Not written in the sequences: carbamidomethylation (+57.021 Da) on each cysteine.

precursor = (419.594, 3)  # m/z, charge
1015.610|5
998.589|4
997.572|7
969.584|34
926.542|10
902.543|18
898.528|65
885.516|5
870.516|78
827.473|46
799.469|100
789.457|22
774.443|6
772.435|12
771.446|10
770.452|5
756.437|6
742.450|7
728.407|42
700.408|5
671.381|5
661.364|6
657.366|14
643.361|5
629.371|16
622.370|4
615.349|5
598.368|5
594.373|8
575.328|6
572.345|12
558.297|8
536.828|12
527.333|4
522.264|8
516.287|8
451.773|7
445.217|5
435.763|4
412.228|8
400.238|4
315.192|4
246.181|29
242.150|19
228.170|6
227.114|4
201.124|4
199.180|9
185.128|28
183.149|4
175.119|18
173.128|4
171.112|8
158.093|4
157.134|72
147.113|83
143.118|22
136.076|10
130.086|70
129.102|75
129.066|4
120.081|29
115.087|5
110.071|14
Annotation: 147.113: y1 | 129.102: y1-H2O | 157.134: a2 | 130.086: y1-NH3 | 246.181: y2 | 185.128: b2 | 789.457: y8 | 242.150: b3 | 902.543: y9 | 536.828: y11++ | 572.345: y12++ | 772.435: y8-NH3 | 771.446: y8-H2O | 451.773: y9++ | 228.170: y2-H2O | 885.516: y9-NH3 | 173.128: y3++ | 998.589: y10-NH3
Matches:
  LAGLLSRSGGVVK 99%
Modifications: none | Monoisotopic mass: 1255.7612 Da | Matched intensity: 42% | Observed mass: 1255.760 Da | Residues whose order the peaks leave open: S6-G10

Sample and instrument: Conditions of this sample: run type: standard. MS/MS fragmentation: HCD. Sample: chemically synthesised peptides.